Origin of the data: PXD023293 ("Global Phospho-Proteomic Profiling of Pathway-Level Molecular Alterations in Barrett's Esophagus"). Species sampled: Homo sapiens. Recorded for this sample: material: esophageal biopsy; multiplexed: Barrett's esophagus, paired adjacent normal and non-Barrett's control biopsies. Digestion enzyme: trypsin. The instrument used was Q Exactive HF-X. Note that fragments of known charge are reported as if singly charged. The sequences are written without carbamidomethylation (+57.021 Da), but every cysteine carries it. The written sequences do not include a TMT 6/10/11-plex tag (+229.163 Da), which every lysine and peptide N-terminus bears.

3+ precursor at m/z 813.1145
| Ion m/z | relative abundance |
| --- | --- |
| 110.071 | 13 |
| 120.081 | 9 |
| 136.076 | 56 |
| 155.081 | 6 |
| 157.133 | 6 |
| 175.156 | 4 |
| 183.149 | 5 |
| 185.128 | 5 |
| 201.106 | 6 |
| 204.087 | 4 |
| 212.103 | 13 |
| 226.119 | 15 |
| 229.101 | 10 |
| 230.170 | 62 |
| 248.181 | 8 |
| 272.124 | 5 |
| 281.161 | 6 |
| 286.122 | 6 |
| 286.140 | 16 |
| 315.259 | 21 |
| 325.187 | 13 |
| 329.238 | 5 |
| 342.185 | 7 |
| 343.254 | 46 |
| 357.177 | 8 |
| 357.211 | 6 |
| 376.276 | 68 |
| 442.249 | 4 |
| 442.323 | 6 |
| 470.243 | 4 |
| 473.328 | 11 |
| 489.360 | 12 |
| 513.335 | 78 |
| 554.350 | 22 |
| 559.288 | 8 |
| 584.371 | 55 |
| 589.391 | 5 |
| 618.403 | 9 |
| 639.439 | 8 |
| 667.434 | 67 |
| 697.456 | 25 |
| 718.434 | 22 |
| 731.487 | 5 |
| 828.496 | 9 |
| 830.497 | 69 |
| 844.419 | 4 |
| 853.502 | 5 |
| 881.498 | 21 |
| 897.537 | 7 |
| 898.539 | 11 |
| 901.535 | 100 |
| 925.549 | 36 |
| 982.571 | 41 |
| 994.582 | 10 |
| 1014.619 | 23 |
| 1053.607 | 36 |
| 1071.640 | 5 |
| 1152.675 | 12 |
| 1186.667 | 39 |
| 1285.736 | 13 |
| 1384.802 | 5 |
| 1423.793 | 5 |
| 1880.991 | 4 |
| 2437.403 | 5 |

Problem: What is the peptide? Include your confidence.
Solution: VLFEYIPQNEDELELK 99%

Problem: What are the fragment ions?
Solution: 120.08 Imm-F | 136.08 Imm-Y | 230.17 cleaved tag | 329.24 b1 | 376.28 y1 | 442.32 b2 | 489.36 y2 | 589.39 b3 | 618.40 y3 | 718.43 b4 | 731.49 y4 | 853.50 a5 | 881.50 b5 | 994.58 b6

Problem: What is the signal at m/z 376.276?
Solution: mz=376.276; ion=y1; description=the last residue (K), charge 1+

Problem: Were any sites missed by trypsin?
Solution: There are none.

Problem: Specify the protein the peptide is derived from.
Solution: CD2-associated protein (CD2AP, Q9Y5K6), residues 115 to 130.